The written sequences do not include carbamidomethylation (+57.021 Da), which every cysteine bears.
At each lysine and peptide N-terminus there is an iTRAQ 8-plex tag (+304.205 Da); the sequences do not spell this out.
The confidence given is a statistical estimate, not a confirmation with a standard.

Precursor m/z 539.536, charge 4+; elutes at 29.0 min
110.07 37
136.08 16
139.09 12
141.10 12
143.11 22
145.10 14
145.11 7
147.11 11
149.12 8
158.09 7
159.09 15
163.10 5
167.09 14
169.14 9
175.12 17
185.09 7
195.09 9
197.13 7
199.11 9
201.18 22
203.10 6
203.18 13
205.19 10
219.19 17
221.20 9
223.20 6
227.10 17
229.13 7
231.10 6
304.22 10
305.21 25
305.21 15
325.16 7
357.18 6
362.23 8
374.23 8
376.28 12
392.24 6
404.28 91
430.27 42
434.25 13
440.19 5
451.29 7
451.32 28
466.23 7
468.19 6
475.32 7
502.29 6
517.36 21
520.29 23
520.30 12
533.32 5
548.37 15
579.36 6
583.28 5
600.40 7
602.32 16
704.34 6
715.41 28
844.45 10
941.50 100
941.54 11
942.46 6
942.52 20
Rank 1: VLTEDGTGHPEIGDAIAR (strong, 90%)
Modified residues: only the fixed ones
Elemental formula: C85[13C]7H151N26[15N]O32
Calculated monoisotopic mass: 2154.1224 Da
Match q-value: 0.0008
Protein match: Farnesyl pyrophosphate synthase (FDPS, A0ABI7WY04)
Residues: 213-230
Taxon: Felis catus
Matched peaks: 110.07 [imm. H], 158.09 [y1-NH3+], 167.09 [internal GH-CO], 175.12 [y1+], 195.09 [internal GH], 229.13 [y2-NH3+], 305.21 [tag ion], 376.28 [a1+], 404.28 [b1+], 430.27 [y4+], 517.36 [b2+], 600.40 [b3-H2O+], 602.32 [y6+], 715.41 [y7+], 844.45 [y8+], 941.50 [y9+]

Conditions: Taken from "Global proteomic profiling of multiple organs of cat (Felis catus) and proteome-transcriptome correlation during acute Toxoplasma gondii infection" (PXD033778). The sample material stems from Felis catus. Sample details: time: 7 days post-infection. Protease: trypsin. Instrument | TripleTOF 5600.